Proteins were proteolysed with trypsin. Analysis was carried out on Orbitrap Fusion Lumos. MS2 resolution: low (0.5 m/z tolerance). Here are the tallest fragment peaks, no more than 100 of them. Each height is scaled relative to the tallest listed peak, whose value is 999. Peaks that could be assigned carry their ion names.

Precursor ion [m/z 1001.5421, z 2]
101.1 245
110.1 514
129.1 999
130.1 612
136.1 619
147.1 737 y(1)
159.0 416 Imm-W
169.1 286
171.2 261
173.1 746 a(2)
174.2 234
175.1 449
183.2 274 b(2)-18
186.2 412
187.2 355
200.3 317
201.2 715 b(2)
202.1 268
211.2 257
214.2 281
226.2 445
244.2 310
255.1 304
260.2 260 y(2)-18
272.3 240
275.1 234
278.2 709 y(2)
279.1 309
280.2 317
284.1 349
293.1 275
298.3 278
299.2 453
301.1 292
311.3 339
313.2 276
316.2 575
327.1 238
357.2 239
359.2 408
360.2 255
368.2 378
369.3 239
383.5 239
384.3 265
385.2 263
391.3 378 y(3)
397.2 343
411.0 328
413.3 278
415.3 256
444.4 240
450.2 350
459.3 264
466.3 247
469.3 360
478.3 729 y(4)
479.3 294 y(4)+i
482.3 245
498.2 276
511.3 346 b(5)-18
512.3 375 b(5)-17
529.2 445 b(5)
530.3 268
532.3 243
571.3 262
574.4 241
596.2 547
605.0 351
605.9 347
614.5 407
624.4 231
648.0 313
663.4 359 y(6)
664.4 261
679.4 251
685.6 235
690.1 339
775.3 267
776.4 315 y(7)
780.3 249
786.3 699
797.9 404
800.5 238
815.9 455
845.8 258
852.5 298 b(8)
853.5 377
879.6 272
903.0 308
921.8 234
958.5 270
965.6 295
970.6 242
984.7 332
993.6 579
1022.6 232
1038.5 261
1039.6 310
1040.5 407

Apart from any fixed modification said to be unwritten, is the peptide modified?
No, none.

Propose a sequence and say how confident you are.
1) TVGDRPLLWSTLGQSLMK [firm]

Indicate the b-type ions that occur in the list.
b2, b5 and b8.